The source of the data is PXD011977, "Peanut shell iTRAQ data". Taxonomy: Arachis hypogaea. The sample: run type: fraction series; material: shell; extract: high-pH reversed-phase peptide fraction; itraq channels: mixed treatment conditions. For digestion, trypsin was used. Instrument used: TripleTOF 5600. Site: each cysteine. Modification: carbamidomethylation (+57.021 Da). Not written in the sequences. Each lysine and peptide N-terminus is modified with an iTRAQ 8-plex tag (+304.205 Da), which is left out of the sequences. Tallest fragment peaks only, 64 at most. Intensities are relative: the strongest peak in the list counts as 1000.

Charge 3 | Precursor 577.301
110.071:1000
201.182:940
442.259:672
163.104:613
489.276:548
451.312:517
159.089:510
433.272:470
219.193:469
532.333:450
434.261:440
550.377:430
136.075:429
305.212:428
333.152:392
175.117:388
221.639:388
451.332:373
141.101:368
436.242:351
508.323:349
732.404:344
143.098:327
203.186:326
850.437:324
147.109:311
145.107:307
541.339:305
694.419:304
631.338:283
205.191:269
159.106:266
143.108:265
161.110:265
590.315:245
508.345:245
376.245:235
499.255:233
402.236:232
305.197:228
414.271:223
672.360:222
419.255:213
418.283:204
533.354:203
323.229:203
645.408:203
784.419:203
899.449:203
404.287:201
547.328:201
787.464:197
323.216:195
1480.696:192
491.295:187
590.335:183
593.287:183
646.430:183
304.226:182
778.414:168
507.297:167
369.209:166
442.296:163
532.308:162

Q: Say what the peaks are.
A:
m/z 175.117: y1+ +R
m/z 489.276: y5+
m/z 590.335: y6+ +T
m/z 784.419: y8+ +GH
m/z 899.449: y9+ +D
m/z 433.272: b1+ +Q
m/z 532.333: b2+ +V
m/z 778.414: b12++
m/z 110.071: imm(H)
m/z 159.089: imm(W)
m/z 305.212: cleaved tag

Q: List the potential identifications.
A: QVIWDGHTGSIGR
Estimated confidence: confident

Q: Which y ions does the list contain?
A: y1, y5, y6, y8 and y9.

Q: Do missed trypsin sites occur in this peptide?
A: None present.

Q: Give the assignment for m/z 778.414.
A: For m/z 778.414, the assignment is b12++: the first 12 residues (QVIWDGHTGSIG), charge 2+.

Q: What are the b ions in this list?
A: b1, b2 and b12.